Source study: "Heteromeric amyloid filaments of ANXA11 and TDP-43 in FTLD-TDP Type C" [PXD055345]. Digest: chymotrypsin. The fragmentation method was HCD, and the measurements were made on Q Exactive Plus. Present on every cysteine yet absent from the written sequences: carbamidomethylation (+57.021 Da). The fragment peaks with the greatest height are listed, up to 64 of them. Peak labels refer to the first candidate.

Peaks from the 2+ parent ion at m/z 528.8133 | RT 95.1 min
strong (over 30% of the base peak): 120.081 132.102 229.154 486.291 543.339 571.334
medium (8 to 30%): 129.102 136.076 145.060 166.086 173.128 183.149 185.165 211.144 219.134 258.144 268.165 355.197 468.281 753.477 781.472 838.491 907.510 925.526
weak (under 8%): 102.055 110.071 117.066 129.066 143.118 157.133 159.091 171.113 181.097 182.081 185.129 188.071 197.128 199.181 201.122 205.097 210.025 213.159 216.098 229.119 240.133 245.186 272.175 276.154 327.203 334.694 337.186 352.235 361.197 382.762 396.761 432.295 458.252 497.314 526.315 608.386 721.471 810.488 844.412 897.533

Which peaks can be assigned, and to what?
y1 at 132.102, y2 at 219.134, y3 at 276.154, y5 at 486.291, b3 at 361.197, b4 at 458.252, b5 at 571.334, b6^2 at 334.694, b7 at 781.472, b8 at 838.491, b9 at 925.526, y2-H2O at 201.122, y3-H2O at 258.144, y5-H2O at 468.281, b9-H2O at 907.510, a5 at 543.339, a7 at 753.477, a9 at 897.533, GS-CO internal at 117.066, LG-CO internal at 143.118, GS internal at 145.060, LG internal at 171.113, PI-CO internal at 183.149, FG internal at 205.097, PI internal at 211.144, GPI internal at 268.165, PLGS internal at 355.197, immonium F at 120.081

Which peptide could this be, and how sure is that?
RFGPIPLGSL
Confidence in the match: confident, 99%

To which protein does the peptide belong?
NADH dehydrogenase [ubiquinone] 1 alpha subcomplex subunit 9, mitochondrial (NDUFA9, Q16795), residues 222 to 231.

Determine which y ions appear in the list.
y1, y2, y3 and y5.

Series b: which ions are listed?
b3, b4, b5, b6, b7, b8 and b9.

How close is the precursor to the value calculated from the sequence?
A theoretical m/z of 528.8137 puts the error at -0.7 ppm.